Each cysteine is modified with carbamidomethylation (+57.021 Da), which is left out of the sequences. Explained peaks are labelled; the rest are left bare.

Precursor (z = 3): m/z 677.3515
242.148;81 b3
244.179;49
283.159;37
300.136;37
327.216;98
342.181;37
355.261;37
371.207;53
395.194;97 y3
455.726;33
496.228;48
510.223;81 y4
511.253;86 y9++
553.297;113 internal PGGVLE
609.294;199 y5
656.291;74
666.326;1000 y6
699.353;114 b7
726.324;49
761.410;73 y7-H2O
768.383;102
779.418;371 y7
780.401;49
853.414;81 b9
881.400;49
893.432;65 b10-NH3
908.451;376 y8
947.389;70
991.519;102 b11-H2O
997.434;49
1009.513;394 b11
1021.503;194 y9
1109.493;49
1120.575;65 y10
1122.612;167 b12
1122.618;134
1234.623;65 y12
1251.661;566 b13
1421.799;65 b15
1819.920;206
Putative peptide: LAGLETNPGGVLELGVDYGR 99%
Mods: none
Formula: C89H144N24O30
Error: -7.6 ppm
Matched intensity: 78%
Cleavages seen: 12 of 19
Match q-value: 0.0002
Precursor neutral mass: 2029.033 Da
Stretches of unproven order: L1-G3, L4-N7, Y18-R20

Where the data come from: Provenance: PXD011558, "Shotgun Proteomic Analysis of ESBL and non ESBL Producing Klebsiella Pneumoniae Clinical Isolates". In terms of species, the sample is from Klebsiella pneumoniae subsp. pneumoniae KP5-1. Protein digestion was performed with trypsin. Data were collected on TripleTOF 5600.